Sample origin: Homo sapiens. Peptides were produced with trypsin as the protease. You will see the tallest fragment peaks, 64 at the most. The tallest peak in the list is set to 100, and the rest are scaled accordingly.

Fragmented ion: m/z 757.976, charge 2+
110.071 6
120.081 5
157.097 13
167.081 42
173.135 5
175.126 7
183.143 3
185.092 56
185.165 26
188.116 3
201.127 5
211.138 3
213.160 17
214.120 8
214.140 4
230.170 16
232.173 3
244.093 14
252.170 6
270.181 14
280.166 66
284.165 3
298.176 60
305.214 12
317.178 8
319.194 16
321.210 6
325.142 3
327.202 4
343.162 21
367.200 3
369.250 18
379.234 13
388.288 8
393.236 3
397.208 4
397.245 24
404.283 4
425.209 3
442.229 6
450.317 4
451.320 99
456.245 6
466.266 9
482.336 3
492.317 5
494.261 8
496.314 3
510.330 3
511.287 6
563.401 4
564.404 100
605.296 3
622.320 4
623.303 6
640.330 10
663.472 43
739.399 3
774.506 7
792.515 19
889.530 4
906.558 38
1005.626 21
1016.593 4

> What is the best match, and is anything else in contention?
VLPSIVNEVLK(+304.21)
Match probability: 99%
Competing matches: -

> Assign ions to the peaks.
int(PS-CO) 157.097
int(PS-H2O) 167.081
int(PS) 185.092
a2 185.165
b2 213.160
int(VN) 214.120
int(NE) 244.093
int(LPS-H2O) 280.166
int(LPS) 298.176
cleaved tag 305.214
int(IVN) 327.202
int(VNE) 343.162
a4 369.250
b4-H2O 379.234
b4 397.245
int(VNEV) 442.229
y1 451.320
int(IVNE) 456.245
a5 482.336
b5-H2O 492.317
b5 510.330
int(PSIVN) 511.287
y2 564.404
int(PSIVNE) 640.330
y3 663.472
y4-H2O 774.506
y4 792.515
y5-NH3 889.530
y5 906.558
y6 1005.626

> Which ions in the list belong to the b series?
b2, b4 and b5.